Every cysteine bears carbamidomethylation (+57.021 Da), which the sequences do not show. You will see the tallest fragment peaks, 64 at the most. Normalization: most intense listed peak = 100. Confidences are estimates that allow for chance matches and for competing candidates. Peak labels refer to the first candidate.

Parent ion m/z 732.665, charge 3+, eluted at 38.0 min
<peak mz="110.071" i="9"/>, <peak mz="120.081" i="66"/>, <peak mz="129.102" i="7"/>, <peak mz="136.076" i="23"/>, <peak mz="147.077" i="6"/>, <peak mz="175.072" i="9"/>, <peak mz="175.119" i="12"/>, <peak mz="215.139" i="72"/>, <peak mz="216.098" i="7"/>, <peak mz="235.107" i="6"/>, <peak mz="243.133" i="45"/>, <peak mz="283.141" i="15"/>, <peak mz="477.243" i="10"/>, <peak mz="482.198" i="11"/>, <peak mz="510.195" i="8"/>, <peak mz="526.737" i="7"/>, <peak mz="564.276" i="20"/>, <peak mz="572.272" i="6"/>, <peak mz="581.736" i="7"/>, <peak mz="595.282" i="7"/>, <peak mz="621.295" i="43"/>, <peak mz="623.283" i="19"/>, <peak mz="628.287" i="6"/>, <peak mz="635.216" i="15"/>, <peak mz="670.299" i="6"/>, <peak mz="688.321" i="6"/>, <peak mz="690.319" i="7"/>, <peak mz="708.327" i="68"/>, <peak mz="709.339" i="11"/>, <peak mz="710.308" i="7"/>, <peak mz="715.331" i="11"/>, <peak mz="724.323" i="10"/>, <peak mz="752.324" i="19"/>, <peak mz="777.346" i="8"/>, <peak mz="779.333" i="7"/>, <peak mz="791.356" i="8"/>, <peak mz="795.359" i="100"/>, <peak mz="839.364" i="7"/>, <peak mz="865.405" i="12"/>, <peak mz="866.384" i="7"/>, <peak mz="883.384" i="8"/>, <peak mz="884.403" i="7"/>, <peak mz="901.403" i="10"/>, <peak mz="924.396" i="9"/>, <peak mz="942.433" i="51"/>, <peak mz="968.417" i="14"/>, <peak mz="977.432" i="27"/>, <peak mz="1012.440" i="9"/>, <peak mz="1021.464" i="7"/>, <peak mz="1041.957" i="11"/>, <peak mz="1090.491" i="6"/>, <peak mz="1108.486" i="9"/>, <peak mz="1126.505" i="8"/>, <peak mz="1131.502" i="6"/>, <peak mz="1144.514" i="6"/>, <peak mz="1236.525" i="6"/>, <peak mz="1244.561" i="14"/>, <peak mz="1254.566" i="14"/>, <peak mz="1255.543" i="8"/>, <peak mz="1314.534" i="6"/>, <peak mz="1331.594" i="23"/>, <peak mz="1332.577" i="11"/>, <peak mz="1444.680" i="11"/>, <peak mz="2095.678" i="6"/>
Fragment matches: 110.071 imm H, 120.081 imm F, 147.077 internal SS-28, 175.072 internal SS, 175.119 y1, 215.139 a2, 216.098 internal SQ, 235.107 internal FS, 243.133 b2, 477.243 y4, 526.737 y10-18(2+), 564.276 y5, 621.295 y6, 690.319 y7-18, 708.327 y7, 724.323 a7, 752.324 b7, 777.346 y8-18, 779.333 b15-18(2+), 791.356 y15(2+), 795.359 y8, 865.405 b8, 884.403 y17(2+), 924.396 b18(2+), 942.433 y9, 968.417 y19-18(2+), 977.432 y19(2+), 1021.464 b10-18, 1041.957 y20(2+), 1108.486 b11-18, 1126.505 b11, 1244.561 y12, 1254.566 b12, 1331.594 y13, 1444.680 y14
Best candidate: LEGEDAHLSSSQFSSGSQSSR - 99%
Intensity explained: 74%
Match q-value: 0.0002
Protein match: Keratin, type I cytoskeletal 14 (KRT14, P02533)
Location: 419-439
Protein's organism: Homo sapiens
Precursor neutral mass: 2194.973 Da
Specificity: one end was not made by the enzyme
Stretches of unproven order: G3-E4, D5-A6

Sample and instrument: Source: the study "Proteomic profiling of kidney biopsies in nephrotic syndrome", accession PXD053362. The sample was taken from Homo sapiens. The sample: material: laser-microdissected kidney biopsy tissue (FFPE); clinical group: idiopathic nephrotic syndrome. Proteolysis was carried out with trypsin. Instrument: Orbitrap Exploris 480, HCD.